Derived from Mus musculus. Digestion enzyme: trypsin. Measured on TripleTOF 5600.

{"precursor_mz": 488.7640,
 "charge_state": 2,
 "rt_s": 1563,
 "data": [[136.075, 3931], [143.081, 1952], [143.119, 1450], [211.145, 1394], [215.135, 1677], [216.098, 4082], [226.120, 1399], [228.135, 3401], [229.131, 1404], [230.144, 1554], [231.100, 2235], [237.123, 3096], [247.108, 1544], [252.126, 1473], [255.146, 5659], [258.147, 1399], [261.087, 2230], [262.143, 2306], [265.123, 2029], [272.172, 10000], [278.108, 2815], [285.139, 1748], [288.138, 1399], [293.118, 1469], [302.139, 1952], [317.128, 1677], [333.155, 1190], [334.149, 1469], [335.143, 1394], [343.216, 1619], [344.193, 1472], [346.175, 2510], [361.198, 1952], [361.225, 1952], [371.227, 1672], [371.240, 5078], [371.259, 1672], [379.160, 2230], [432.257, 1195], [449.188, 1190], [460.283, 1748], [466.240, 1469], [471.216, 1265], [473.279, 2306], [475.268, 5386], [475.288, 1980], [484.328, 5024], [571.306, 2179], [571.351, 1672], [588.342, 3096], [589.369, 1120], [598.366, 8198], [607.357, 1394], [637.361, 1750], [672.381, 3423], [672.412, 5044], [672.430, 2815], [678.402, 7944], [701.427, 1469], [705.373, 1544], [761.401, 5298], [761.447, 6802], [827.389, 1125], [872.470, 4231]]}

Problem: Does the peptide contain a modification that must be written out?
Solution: No, there is none to report.

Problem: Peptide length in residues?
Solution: Number of residues: 8.

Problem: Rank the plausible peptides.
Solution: NTYNLVPR
Match confidence: almost certain

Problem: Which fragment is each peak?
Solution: 136.075 Imm-Y; 216.098 b2+; 255.146 y2-NH3+; 272.172 y2+; 371.240 y3+; 379.160 b3+; 484.328 y4+; 598.366 y5+

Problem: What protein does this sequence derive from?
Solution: Dihydroxyacetone phosphate acyltransferase (Gnpat, P98192), residues 344 to 351.

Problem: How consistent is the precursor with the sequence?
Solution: Taking 488.7642 as the calculated m/z, the error equals -0.3 ppm.

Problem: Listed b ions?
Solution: b2 and b3.

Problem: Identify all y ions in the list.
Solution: y2, y3, y4 and y5.